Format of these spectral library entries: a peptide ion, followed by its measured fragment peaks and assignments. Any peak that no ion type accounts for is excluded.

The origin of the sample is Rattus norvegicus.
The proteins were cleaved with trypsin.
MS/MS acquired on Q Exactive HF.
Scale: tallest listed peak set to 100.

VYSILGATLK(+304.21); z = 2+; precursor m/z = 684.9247
136.08 89 Y immonium
143.12 5 internal-LG-CO
171.11 7 internal-LG
173.13 15 internal-SI-CO
199.18 4 internal-IL-CO
201.12 12 internal-SI
212.10 5 internal-GAT-H2O
223.11 7 internal-YS-CO
227.18 6 internal-IL
230.11 5 internal-GAT
233.09 4 internal-YS-H2O
235.14 31 a2
242.15 5 internal-LGA
251.10 12 internal-YS
263.14 37 b2
305.21 24 intact tag
314.21 7 internal-SIL
332.16 69 b3-H2O
346.18 16 internal-YSI-H2O
350.17 42 b3
364.19 6 internal-YSI
435.26 6 a4
445.24 16 b4-H2O
451.32 83 y1
463.26 4 b4
564.40 42 y2
647.44 6 y3-H2O
665.45 52 y3
736.49 25 y4
775.50 13 y5-H2O
793.51 100 y5
888.58 4 y6-H2O
906.59 42 y6
1106.71 5 y8
Estimated confidence: 0.99